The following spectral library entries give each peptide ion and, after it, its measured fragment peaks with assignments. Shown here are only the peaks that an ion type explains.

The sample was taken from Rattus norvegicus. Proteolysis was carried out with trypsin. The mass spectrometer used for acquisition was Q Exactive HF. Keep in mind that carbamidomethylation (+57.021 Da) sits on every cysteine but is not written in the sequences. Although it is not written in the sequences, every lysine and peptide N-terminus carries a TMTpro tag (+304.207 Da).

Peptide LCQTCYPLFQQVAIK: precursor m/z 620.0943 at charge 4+
120.081:39.3 "F immonium";
136.076:54.3 "Y immonium";
183.149:19.8 "int. PL-CO";
211.144:18.8 "int. PL";
257.125:7.0 "int. QQ";
276.134:13.3 "int. FQ";
289.096:3.5 "int. CQ";
305.214:12.0 "whole tag";
358.213:10.3 "int. PLF";
374.208:3.5 "int. YPL";
390.303:6.8 "a1";
404.193:5.0 "int. FQQ";
418.299:51.1 "b1";
451.320:100.0 "y1";
486.271:13.6 "int. PLFQ";
564.404:67.8 "y2";
578.329:49.8 "b2";
614.330:16.6 "int. PLFQQ";
635.441:85.6 "y3";
678.392:5.0 "a3";
706.388:35.7 "b3";
713.398:7.1 "int. PLFQQV";
734.510:24.1 "y4";
779.440:4.7 "a4";
789.425:29.8 "b4-H2O";
807.435:32.1 "b4";
845.540:4.4 "y5-NH3";
862.567:8.8 "y5";
939.470:6.4 "a5";
949.454:10.3 "b5-H2O";
950.444:4.5 "b5-NH3";
967.466:31.3 "b5";
973.602:3.4 "y6-NH3";
990.628:4.8 "y6";
1102.535:8.0 "a6";
1112.516:23.3 "b6-H2O";
1130.530:38.0 "b6";
1137.695:3.9 "y7";
1227.580:5.2 "b7";
1322.652:4.6 "b8-H2O";
1340.666:7.7 "b8";
1347.832:6.3 "y9"
Conf.: 99%

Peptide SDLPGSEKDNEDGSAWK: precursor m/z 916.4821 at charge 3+
305.214:5.8 "whole tag";
392.246:3.4 "b1";
451.320:13.8 "y1";
507.273:29.4 "b2";
592.363:2.7 "a3";
620.357:17.9 "b3";
637.399:11.0 "y2";
708.437:6.2 "y3";
717.411:1.5 "b4";
774.431:2.1 "b5";
795.468:2.9 "y4";
852.490:21.2 "y5";
861.464:2.0 "b6";
918.485:2.3 "int. PGSEKD";
967.517:5.5 "y6";
990.507:3.4 "b7";
1096.559:2.6 "y7";
1210.602:9.3 "y8";
1325.630:3.0 "y9";
1422.808:3.4 "b8";
1537.835:11.6 "b9";
1651.877:3.3 "b10";
1752.926:1.4 "a11";
1757.932:3.7 "y10";
1780.920:4.0 "b11";
1886.977:1.1 "y11";
1895.947:14.9 "b12";
1952.966:2.8 "b13";
2012.007:1.8 "a14";
2021.990:1.8 "b14-H2O";
2031.028:2.0 "y13";
2040.002:5.3 "b14";
2093.028:2.8 "b15-H2O";
2111.046:7.3 "b15";
2128.080:20.4 "y14";
2223.151:1.7 "y15-H2O";
2241.165:10.4 "y15";
2269.120:2.7 "a16";
2297.118:3.8 "b16";
2356.187:1.6 "y16";
2747.431:100.0 "precursor"
Conf.: 99%

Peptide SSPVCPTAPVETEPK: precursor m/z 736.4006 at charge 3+
169.133:14.3 "int. PV-CO";
171.113:2.5 "int. PT-CO";
181.097:13.1 "int. PT-H2O";
197.128:10.4 "int. PV";
199.108:3.3 "int. PT";
229.118:2.0 "int. VE";
252.134:6.3 "int. PTA-H2O";
270.145:2.5 "int. PTA";
305.214:8.3 "whole tag";
326.171:10.3 "int. PVE";
341.127:9.6 "int. CPT-H2O";
357.159:2.5 "int. PVC";
359.138:2.5 "int. CPT";
392.246:4.9 "b1";
427.219:3.9 "int. PVET";
451.320:16.8 "y1";
461.268:2.5 "b2-H2O";
479.279:13.1 "b2";
548.336:2.2 "a3";
548.373:100.0 "y2";
556.261:4.2 "int. PVETE";
558.321:3.1 "b3-H2O";
576.331:4.9 "b3";
647.405:9.5 "a4";
659.405:4.6 "y3-H2O";
675.401:58.9 "b4";
778.463:13.7 "y4";
807.435:11.9 "y12-H2O++";
835.430:65.0 "b5";
889.494:4.5 "y5-H2O";
907.505:10.3 "y5";
932.483:1.8 "b6";
1006.577:3.2 "y6";
1015.520:7.0 "b7-H2O";
1033.531:14.7 "b7";
1076.574:5.3 "a8";
1085.619:2.2 "y7-H2O";
1086.555:10.8 "b8-H2O";
1104.559:19.7 "b8"
Conf.: 99%

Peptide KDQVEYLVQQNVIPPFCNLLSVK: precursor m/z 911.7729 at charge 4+
120.081:2.3 "F immonium";
136.075:3.0 "Y immonium";
228.134:1.9 "int. QV";
243.108:2.8 "int. QN";
257.124:2.8 "int. QQ";
305.214:1.6 "whole tag";
342.178:3.7 "int. QNV";
371.167:2.9 "int. QQN";
451.319:16.6 "y1";
470.235:2.5 "int. VQQN";
502.211:2.5 "int. PPFC";
550.388:6.7 "y2";
616.255:4.6 "int. PPFCN";
632.285:1.6 "int. PFCNL";
637.420:17.0 "y3";
729.339:11.2 "int. PPFCNL";
730.916:1.2 "y10-H2O++";
750.504:12.5 "y4";
852.542:5.6 "b2";
863.587:2.4 "y5";
977.629:2.2 "y6";
980.601:2.4 "b3";
1051.675:1.3 "a4";
1079.669:6.4 "b4";
1083.614:5.1 "b13++";
1137.661:2.1 "y7";
1208.712:22.1 "b5";
1284.730:1.2 "y8";
1343.781:3.8 "a6";
1371.775:45.7 "b6";
1381.782:5.4 "y9";
1456.864:4.6 "a7";
1461.811:2.8 "y10-NH3";
1466.849:1.2 "b7-H2O";
1478.835:100.0 "y10";
1484.859:73.7 "b7";
1555.934:2.3 "a8";
1565.916:1.3 "b8-H2O";
1583.927:65.6 "b8";
1591.917:1.7 "y11";
1693.973:1.2 "b9-H2O";
1711.985:32.8 "b9";
1823.022:1.7 "b10-NH3";
1936.061:8.7 "b11-H2O";
2035.130:5.9 "b12-H2O";
2148.213:1.8 "b13-H2O"
Conf.: 99%